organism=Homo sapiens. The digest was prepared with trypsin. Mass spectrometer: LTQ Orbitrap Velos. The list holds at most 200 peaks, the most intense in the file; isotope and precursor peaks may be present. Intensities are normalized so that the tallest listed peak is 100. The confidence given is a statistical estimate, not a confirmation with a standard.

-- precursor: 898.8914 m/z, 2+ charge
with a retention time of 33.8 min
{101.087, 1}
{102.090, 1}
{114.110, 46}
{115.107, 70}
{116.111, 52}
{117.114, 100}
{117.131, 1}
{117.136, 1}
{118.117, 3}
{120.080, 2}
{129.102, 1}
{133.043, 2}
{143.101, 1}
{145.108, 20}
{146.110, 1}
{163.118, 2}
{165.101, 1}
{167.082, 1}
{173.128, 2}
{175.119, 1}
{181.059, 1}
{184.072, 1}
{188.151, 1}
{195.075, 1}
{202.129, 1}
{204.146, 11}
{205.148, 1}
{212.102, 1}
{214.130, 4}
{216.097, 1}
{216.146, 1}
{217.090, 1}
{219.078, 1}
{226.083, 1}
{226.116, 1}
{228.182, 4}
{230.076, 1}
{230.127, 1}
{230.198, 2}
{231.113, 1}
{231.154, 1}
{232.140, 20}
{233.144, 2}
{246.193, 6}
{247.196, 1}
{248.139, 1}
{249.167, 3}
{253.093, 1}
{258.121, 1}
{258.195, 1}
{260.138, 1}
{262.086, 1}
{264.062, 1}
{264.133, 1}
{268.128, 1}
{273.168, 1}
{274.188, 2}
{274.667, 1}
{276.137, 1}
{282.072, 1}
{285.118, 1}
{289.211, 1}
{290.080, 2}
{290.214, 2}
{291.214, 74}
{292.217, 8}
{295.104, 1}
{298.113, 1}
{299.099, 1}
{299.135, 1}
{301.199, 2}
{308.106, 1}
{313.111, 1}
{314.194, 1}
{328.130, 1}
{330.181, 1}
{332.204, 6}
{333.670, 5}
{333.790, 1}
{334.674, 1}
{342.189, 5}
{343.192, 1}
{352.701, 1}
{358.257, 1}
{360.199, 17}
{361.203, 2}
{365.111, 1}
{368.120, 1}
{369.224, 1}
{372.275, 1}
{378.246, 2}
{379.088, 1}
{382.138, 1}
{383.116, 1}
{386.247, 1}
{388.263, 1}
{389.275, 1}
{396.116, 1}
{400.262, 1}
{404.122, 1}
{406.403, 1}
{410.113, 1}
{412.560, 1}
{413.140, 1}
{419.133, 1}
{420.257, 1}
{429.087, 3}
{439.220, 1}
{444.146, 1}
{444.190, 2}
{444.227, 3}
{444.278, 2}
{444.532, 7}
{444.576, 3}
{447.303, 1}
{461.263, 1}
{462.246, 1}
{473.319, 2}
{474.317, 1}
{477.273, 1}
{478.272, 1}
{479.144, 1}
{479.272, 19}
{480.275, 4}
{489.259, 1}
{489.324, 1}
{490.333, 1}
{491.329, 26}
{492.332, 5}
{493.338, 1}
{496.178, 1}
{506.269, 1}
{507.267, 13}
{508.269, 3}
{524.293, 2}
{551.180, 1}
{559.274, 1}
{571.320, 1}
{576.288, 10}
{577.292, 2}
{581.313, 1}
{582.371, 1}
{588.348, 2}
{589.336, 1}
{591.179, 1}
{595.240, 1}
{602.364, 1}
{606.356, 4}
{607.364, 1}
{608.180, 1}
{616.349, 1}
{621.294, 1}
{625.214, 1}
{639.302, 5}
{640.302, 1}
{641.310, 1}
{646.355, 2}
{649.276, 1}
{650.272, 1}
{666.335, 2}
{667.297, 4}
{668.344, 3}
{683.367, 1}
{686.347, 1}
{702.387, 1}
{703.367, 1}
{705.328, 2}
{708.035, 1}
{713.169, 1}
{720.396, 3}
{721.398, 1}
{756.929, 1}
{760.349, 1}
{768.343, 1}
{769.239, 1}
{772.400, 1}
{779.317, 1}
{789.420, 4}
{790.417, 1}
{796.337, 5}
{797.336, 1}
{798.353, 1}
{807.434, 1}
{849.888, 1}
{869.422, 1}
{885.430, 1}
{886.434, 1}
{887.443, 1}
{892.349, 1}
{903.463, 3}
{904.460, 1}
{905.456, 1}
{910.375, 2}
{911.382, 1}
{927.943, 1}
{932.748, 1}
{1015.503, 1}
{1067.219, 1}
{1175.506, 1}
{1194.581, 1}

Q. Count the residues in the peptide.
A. Its length is 12 residues.

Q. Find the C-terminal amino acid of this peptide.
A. Lysine [K].

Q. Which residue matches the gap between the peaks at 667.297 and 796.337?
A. Here the gap is 129.040, a match for glutamate (E) with its residue mass of 129.043.

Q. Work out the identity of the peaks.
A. 117.114 tag reporter, 291.214 y1, 115.107 tag reporter, 116.111 tag reporter, 114.110 tag reporter, 491.329 y3, 232.140 b1, 145.108 intact tag, 479.272 a3, 360.199 b2, 507.267 b3, 204.146 a1, 292.217 y1 iso1, 332.204 a2, 492.332 y3 iso1, 342.189 b2-H2O, 639.302 a4, 796.337 b5, 606.356 y4, 667.297 b4, 789.420 y6-H3PO4, 480.275 a3 iso1, 508.269 b3 iso1, 903.463 y7-H3PO4, 720.396 y5, 118.117 tag reporter iso1, 361.203 b2 iso1, 473.319 y3-H2O, 120.080 imm F, 910.375 b6, 133.043 imm C(cam), 588.348 y4-H2O, 274.188 y1-NH3, 233.144 b1 iso1, 290.080 internal C[Carbamidomethyl]E, 797.336 b5 iso1, 790.417 y6-H3PO4 iso1, 308.106 internal FC[Carbamidomethyl], 768.343 a5, 904.460 y7-H3PO4 iso1, 640.302 a4 iso1, 404.122 internal C[Carbamidomethyl]EN, 703.367 y5-NH3, 607.364 y4 iso1, 343.192 b2-H2O iso1, 146.110 intact tag iso1, 911.382 b6 iso1, 650.272 b4-NH3, 230.076 internal ND, 489.259 b3-H2O, 721.398 y5 iso1, 262.086 internal C[Carbamidomethyl]E-CO, 205.148 a1 iso1, 779.317 b5-NH3, 493.338 y3 iso2, 702.387 y5-H2O, 905.456 y7-H3PO4 iso2, 641.310 a4 iso2, 372.275 y2-H2O

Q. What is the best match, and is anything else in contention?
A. [iTRAQ4plex]-SQFC[Carbamidomethyl]ENS[Phospho]NDTVK[iTRAQ4plex]
Confidence: near certain